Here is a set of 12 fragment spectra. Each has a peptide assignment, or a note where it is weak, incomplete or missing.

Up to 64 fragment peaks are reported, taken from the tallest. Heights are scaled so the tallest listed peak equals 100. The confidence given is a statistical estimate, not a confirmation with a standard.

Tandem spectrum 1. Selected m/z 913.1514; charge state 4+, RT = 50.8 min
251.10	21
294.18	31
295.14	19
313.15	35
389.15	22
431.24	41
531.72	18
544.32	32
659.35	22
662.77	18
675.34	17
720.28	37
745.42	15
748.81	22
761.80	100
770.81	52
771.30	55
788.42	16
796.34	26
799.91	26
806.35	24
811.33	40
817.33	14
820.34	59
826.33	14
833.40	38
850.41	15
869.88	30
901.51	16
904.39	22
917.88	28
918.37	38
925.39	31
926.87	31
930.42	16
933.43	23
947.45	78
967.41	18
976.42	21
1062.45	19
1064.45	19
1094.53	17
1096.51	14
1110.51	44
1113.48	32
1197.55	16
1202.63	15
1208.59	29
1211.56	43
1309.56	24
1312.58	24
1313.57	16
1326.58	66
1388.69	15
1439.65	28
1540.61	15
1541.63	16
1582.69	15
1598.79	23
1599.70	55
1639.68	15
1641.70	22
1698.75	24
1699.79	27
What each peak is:
m/z 294.18: y2
m/z 431.24: y3
m/z 544.32: y4
m/z 659.35: y5
m/z 833.40: y6
m/z 947.45: y7
m/z 1110.51: y8
m/z 1211.56: y9
m/z 1326.58: y10
m/z 1439.65: y11
m/z 1599.70: y12
m/z 1698.75: y13
m/z 313.15: b3
m/z 926.87: b16^2+
m/z 976.42: b17^2+
m/z 930.42: y7-NH3
m/z 1309.56: y10-NH3
m/z 1582.69: y12-NH3
m/z 295.14: b3-H2O
m/z 917.88: b16-H2O^2+
m/z 918.37: b16-NH3^2+
m/z 967.41: b17-H2O^2+
m/z 389.15: int. C(cam)LD
Assignment: SPQPPVEEEDEHFDDTVVC(cam)LDTYNC(pam)DLHFK
Posterior probability: 0.40
Also possible: something unlisted (0.60)

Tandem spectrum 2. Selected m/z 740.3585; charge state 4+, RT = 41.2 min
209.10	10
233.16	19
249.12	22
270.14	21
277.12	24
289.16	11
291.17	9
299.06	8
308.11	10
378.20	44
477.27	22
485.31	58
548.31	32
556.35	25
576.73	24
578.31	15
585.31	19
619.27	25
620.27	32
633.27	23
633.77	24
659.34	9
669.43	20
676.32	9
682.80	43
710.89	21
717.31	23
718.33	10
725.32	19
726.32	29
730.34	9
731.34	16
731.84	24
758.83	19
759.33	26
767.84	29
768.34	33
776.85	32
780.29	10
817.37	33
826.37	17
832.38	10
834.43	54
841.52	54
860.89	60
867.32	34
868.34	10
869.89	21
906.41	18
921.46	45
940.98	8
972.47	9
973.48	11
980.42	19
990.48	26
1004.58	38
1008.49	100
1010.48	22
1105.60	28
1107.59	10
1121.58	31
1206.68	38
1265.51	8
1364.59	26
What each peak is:
m/z 291.17: y3
m/z 378.20: y4
m/z 477.27: y5
m/z 548.31: y6
m/z 834.43: y9
m/z 921.46: y10
m/z 1008.49: y11
m/z 1121.58: y12
m/z 308.11: b2
m/z 576.73: b8^2+
m/z 1265.51: b9
m/z 633.27: b9^2+
m/z 1364.59: b10
m/z 682.80: b10^2+
m/z 726.32: b11^2+
m/z 776.85: b12^2+
m/z 826.37: b13^2+
m/z 869.89: b14^2+
m/z 659.34: y7-NH3
m/z 990.48: y11-H2O
m/z 717.31: b11-H2O^2+
m/z 767.84: b12-H2O^2+
m/z 768.34: b12-NH3^2+
m/z 817.37: b13-H2O^2+
m/z 860.89: b14-H2O^2+
m/z 1010.48: b17-H2O^2+
Assignment: FC(cam)KYEH(cam)DDIVSTVSVLSSGTQAVSGSK
Posterior probability: 0.25
Also possible: FC(cam)K(cam)YEHDDIVSTVSVLSSGTQAVSGSK (0.20); FC(cam)KYE(cam)HDDIVSTVSVLSSGTQAVSGSK (0.10); FC(cam)KYEHD(cam)DIVSTVSVLSSGTQAVSGSK (0.10); something unlisted (0.35)
Too few site-determining ions to place the modification firmly.

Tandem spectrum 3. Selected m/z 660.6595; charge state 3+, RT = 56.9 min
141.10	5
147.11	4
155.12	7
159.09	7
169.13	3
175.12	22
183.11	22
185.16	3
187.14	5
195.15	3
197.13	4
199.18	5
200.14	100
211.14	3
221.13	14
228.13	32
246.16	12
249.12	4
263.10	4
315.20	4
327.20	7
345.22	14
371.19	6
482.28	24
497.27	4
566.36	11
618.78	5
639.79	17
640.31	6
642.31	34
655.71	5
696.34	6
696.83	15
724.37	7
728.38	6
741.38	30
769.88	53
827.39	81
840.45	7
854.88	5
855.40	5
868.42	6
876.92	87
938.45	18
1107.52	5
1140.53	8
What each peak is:
m/z 175.12: y1
m/z 246.16: y2
m/z 345.22: y3
m/z 482.28: y4
m/z 642.31: y5
m/z 741.38: y6
m/z 371.19: y6^2+
m/z 840.45: y7
m/z 639.79: y11^2+
m/z 696.34: y12^2+
m/z 769.88: y13^2+
m/z 827.39: y14^2+
m/z 876.92: y15^2+
m/z 228.13: b2
m/z 327.20: b3
m/z 1140.53: b10
m/z 200.14: a2
m/z 263.10: int. DF
Assignment: NLVDFLTGEEVVC(cam)HVAR, carrying a sodium ion in place of a proton (+21.982 Da) at an undetermined site
Posterior probability: 0.90

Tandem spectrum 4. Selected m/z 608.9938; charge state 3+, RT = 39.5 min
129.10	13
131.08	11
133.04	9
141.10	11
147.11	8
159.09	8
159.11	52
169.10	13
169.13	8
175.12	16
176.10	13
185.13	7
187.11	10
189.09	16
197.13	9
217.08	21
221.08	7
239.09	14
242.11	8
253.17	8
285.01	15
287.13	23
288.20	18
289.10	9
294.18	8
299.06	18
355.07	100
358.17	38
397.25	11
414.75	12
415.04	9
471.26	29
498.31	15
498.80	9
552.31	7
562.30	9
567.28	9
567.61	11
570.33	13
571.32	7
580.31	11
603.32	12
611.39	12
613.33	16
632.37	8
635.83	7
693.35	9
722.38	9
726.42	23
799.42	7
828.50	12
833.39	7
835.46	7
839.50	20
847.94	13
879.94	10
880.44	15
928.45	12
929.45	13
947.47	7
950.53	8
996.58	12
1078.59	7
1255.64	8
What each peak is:
m/z 147.11: y1
m/z 397.25: y3
m/z 498.31: y4
m/z 611.39: y5
m/z 726.42: y6
m/z 839.50: y7
m/z 1255.64: y10
m/z 287.13: b2
m/z 358.17: b3
m/z 471.26: b4
m/z 570.33: b5
m/z 129.10: y1-H2O
m/z 950.53: y8-NH3
m/z 1078.59: y9-NH3
m/z 552.31: b5-H2O
m/z 131.08: a1
m/z 603.32: parent-NH3^3+
m/z 133.04: immonium C(cam)
Assignment: (cam)-TQAIVC(cam)QQLDLTHLK
Posterior probability: 0.75
Also possible: something unlisted (0.25)

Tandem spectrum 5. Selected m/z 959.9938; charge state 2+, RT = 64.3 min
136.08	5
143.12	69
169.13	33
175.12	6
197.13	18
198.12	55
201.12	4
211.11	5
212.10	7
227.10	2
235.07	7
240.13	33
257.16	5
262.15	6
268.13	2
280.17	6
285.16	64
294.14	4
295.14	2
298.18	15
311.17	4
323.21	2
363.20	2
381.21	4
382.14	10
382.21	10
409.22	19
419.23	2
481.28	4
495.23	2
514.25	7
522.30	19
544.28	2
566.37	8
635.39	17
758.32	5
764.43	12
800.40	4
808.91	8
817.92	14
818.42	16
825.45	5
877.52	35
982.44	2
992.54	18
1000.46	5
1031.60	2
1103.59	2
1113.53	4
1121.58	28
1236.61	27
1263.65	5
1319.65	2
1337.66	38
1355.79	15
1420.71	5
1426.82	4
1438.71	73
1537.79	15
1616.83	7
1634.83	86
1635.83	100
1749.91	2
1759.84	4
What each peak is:
m/z 175.12: y1
m/z 262.15: y2
m/z 409.22: y3
m/z 522.30: y4
m/z 635.39: y5
m/z 764.43: y6
m/z 877.52: y7
m/z 992.54: y8
m/z 1121.58: y9
m/z 1236.61: y10
m/z 1337.66: y11
m/z 1438.71: y12
m/z 1537.79: y13
m/z 1634.83: y14
m/z 817.92: y14^2+
m/z 285.16: b2
m/z 382.21: b3
m/z 481.28: b4
m/z 1319.65: y11-H2O
m/z 1420.71: y12-H2O
m/z 808.91: y14-H2O^2+
m/z 268.13: b2-NH3
m/z 143.12: a1
m/z 257.16: a2
m/z 169.13: int. PV-CO
m/z 197.13: int. PV
m/z 201.12: int. VT
m/z 212.10: int. NP
m/z 280.17: int. PVT-H2O
m/z 298.18: int. PVT
m/z 311.17: int. NPV
m/z 514.25: int. PVTTD
m/z 818.42: y14^2+ M+1
m/z 1635.83: y14 M+1
Assignment: (cam)-LNPVTTDEDLEIIFSR
Posterior probability: 0.60
Also possible: something unlisted (0.40)

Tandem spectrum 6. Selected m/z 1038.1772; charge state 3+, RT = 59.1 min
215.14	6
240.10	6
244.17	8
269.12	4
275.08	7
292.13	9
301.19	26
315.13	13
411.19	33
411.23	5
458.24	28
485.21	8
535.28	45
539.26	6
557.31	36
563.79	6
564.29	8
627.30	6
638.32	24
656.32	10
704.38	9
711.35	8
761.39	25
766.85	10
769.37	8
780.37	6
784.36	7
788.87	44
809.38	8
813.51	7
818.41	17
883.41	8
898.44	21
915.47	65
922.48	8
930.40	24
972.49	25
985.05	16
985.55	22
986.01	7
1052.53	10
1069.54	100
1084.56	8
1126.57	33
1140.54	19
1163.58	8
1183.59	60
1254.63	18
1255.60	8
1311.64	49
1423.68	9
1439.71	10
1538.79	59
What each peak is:
m/z 244.17: y2
m/z 301.19: y3
m/z 557.31: y6
m/z 704.38: y7
m/z 761.39: y8
m/z 818.41: y9
m/z 915.47: y10
m/z 458.24: y10^2+
m/z 972.49: y11
m/z 1069.54: y12
m/z 535.28: y12^2+
m/z 1126.57: y13
m/z 563.79: y13^2+
m/z 1183.59: y14
m/z 1254.63: y15
m/z 1311.64: y16
m/z 1439.71: y17
m/z 656.32: b5
m/z 930.40: b7
m/z 1140.54: b9
m/z 411.23: y4-H2O
m/z 898.44: y10-NH3
m/z 1052.53: y12-NH3
m/z 411.19: b3-H2O
m/z 638.32: b5-H2O
m/z 215.14: a2
m/z 269.12: int. GGPG
m/z 275.08: int. C(cam)N
m/z 292.13: int. YQ
m/z 315.13: int. E(cam)Q
m/z 564.29: y13^2+ M+1
Assignment: ELE(cam)QVC(cam)NPIISGLYQGAGGPGPGGFGAQGPK
Posterior probability: 0.30
Also possible: E(cam)LEQVC(cam)NPIISGLYQGAGGPGPGGFGAQGPK (0.30); (cam)-ELEQVC(cam)NPIISGLYQGAGGPGPGGFGAQGPK (0.10); something unlisted (0.30)
Too few site-determining ions to place the modification firmly.

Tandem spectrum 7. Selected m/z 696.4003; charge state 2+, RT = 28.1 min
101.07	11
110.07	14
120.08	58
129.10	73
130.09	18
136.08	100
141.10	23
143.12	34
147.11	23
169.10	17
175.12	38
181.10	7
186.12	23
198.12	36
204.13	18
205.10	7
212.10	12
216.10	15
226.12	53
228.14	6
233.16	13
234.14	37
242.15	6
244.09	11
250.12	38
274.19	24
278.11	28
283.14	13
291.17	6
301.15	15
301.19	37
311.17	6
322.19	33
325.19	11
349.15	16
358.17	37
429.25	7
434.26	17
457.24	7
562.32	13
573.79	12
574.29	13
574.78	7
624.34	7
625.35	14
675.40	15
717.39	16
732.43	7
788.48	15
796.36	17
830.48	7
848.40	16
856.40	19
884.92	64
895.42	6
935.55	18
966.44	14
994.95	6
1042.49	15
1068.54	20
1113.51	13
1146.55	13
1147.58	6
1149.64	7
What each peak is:
m/z 147.11: y1
m/z 234.14: y2
m/z 434.26: y4
m/z 562.32: y5
m/z 675.40: y6
m/z 788.48: y7
m/z 935.55: y8
m/z 1149.64: y10
m/z 358.17: b3
m/z 457.24: b4
m/z 717.39: b6
m/z 830.48: b7
m/z 129.10: y1-H2O
m/z 130.09: y1-NH3
m/z 226.12: b2-NH3
m/z 429.25: a4
m/z 101.07: immonium Q
m/z 120.08: immonium F
Assignment: (cam)-GKDVFIIQTVSK
Posterior probability: 0.45
Also possible: GK(cam)DVFIIQTVSK (0.15); GKD(cam)VFIIQTVSK (0.10); something unlisted (0.30)
Too few site-determining ions to place the modification firmly.

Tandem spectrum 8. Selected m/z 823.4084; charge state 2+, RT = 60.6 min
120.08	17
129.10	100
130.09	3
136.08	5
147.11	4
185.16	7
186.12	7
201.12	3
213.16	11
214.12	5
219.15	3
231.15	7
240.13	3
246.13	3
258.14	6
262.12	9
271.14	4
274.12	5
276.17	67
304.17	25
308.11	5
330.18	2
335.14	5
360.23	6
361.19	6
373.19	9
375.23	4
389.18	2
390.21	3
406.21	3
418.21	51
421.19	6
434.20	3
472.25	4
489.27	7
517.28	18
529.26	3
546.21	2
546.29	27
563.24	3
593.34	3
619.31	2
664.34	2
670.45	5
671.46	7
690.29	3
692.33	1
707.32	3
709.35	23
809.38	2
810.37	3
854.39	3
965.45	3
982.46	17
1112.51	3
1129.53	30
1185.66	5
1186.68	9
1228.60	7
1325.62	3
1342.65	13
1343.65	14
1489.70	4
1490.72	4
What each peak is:
m/z 147.11: y1
m/z 375.23: y3
m/z 489.27: y4
m/z 546.29: y5
m/z 709.35: y6
m/z 982.46: y8
m/z 1129.53: y9
m/z 1228.60: y10
m/z 1342.65: y11
m/z 1489.70: y12
m/z 304.17: b2
m/z 418.21: b3
m/z 517.28: b4
m/z 664.34: b5
m/z 130.09: y1-NH3
m/z 258.14: y2-H2O
m/z 529.26: y5-NH3
m/z 692.33: y6-NH3
m/z 965.45: y8-NH3
m/z 1112.51: y9-NH3
m/z 1325.62: y11-NH3
m/z 129.10: a1
m/z 276.17: a2
m/z 390.21: a3
m/z 186.12: int. NV-CO
m/z 214.12: int. NV
m/z 246.13: int. C(cam)L-CO
m/z 262.12: int. FN
m/z 271.14: int. GNV
m/z 274.12: int. C(cam)L
m/z 308.11: int. FC(cam)
m/z 335.14: int. YGN
m/z 361.19: int. FNV
m/z 421.19: int. FC(cam)L
m/z 434.20: int. YGNV
m/z 120.08: immonium F
m/z 136.08: immonium Y
m/z 1343.65: y11 M+1
Assignment: (cam)-VFNVFC(cam)LYGNVEK
Posterior probability: 0.85
Also possible: something unlisted (0.15)

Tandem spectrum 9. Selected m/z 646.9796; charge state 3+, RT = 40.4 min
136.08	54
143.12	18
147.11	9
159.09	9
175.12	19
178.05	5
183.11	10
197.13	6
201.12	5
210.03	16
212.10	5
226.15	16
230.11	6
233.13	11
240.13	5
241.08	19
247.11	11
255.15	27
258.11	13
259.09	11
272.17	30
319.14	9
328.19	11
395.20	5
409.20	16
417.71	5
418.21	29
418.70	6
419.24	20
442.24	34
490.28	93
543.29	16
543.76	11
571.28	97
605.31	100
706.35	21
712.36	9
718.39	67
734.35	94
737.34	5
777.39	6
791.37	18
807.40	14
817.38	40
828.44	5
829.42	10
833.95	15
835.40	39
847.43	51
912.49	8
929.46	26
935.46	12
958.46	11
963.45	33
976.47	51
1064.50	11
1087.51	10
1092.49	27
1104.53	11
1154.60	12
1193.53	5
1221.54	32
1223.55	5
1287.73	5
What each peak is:
m/z 175.12: y1
m/z 272.17: y2
m/z 419.24: y3
m/z 490.28: y4
m/z 605.31: y5
m/z 718.39: y6
m/z 847.43: y7
m/z 976.47: y8
m/z 1104.53: y9
m/z 442.24: b3
m/z 571.28: b4
m/z 734.35: b5
m/z 835.40: b6
m/z 963.45: b7
m/z 1092.49: b8
m/z 1221.54: b9
m/z 255.15: y2-NH3
m/z 829.42: y7-H2O
m/z 958.46: y8-H2O
m/z 1087.51: y9-NH3
m/z 543.76: y9-H2O^2+
m/z 817.38: b6-H2O
m/z 409.20: b6-H2O^2+
m/z 543.29: a4
m/z 706.35: a5
m/z 807.40: a6
m/z 935.46: a7
m/z 1064.50: a8
m/z 212.10: int. TQ-H2O
m/z 230.11: int. TQ
m/z 241.08: int. EE-H2O
m/z 258.11: int. QE
m/z 259.09: int. EE
m/z 136.08: immonium Y
Assignment: (cam)-RLDEYTQEEIDAFPR
Posterior probability: 0.65
Also possible: RLD(cam)EYTQEEIDAFPR (0.05); something unlisted (0.30)
Too few site-determining ions to place the modification firmly.

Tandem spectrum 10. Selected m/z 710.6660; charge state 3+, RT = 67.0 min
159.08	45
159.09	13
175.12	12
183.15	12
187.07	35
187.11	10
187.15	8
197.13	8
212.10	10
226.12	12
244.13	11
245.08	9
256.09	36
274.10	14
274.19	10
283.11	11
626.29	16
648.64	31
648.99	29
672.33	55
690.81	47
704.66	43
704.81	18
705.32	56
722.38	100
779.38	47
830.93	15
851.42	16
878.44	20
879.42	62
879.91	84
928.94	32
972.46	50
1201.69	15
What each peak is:
m/z 175.12: y1
m/z 722.38: y6
m/z 779.38: y13^2+
m/z 879.42: y15^2+
m/z 928.94: y16^2+
m/z 972.46: y17^2+
m/z 648.64: y17^3+
m/z 672.33: y18^3+
m/z 187.07: b2
m/z 274.10: b3
m/z 256.09: b3-H2O
m/z 159.08: a2
m/z 704.66: parent-H2O^3+
m/z 187.11: int. SV
m/z 159.09: immonium W
m/z 879.91: y15^2+ M+1
Assignment: DASVAEAWLLGQEPYLSSR with a calcium ion in place of two protons (+37.947 Da); the site is not settled
Posterior probability: 0.40
Also possible: something unlisted (0.60)

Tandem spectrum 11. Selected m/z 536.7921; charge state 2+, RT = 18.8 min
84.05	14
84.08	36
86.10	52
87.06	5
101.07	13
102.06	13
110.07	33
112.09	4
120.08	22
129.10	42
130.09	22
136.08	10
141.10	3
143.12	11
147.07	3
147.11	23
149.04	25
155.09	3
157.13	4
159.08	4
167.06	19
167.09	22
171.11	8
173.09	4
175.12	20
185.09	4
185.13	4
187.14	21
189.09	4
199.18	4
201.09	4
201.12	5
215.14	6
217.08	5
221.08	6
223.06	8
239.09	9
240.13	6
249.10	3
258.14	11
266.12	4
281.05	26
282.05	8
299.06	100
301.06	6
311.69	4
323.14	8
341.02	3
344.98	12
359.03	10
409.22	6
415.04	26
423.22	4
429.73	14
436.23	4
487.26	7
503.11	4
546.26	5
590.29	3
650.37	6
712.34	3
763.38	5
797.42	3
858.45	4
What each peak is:
m/z 147.11: y1
m/z 423.22: y3
m/z 858.45: y6
m/z 429.73: y6^2+
m/z 215.14: b2
m/z 409.22: b3
m/z 650.37: b5
m/z 129.10: y1-H2O
m/z 130.09: y1-NH3
m/z 258.14: y2-H2O
m/z 187.14: a2
m/z 436.23: int. LH(cam)Q
m/z 84.05: immonium E-H2O
m/z 84.08: immonium K-NH3
m/z 86.10: immonium L/I
m/z 101.07: immonium Q
m/z 102.06: immonium E
m/z 110.07: immonium H
m/z 120.08: immonium F
Assignment: TLH(cam)QIFEK
Posterior probability: 0.90

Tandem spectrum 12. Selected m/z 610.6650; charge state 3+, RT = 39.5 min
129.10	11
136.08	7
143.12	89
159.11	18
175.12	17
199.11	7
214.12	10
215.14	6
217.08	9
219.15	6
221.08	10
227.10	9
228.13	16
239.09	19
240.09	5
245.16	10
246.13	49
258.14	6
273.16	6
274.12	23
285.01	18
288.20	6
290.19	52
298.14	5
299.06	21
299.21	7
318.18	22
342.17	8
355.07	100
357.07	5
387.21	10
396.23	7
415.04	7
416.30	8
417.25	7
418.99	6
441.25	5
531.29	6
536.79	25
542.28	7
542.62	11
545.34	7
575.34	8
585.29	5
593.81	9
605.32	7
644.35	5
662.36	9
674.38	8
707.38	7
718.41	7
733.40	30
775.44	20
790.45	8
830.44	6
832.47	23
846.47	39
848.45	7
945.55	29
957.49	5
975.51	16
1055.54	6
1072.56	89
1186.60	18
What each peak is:
m/z 175.12: y1
m/z 288.20: y2
m/z 416.30: y3
m/z 545.34: y4
m/z 674.38: y5
m/z 775.44: y6
m/z 846.47: y7
m/z 975.51: y8
m/z 1072.56: y9
m/z 536.79: y9^2+
m/z 1186.60: y10
m/z 593.81: y10^2+
m/z 830.44: y15^2+
m/z 318.18: b2
m/z 417.25: b3
m/z 531.29: b5
m/z 957.49: y8-H2O
m/z 585.29: y10-NH3^2+
m/z 143.12: a1
m/z 290.19: a2
m/z 199.11: int. PE-CO
m/z 214.12: int. VGG
m/z 227.10: int. PE
m/z 228.13: int. LN
m/z 258.14: int. EK
m/z 298.14: int. PEA
m/z 342.17: int. GGLN
Assignment: (cam)-IFVGGLNPEATEEKIR
Posterior probability: 0.90

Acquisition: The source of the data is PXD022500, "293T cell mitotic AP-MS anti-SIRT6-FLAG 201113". Sample organism: Homo sapiens. Conditions of this sample: strain: HEK293T; material: cells; treatment: paclitaxel (mitotic arrest); time: mitosis; medium: DMEM with 10% fetal bovine serum; extract: anti-FLAG immunoprecipitation, in-gel digest. The protein sample was treated with trypsin for digestion. Tandem mass spectra were obtained on Q Exactive HF by means of HCD fragmentation.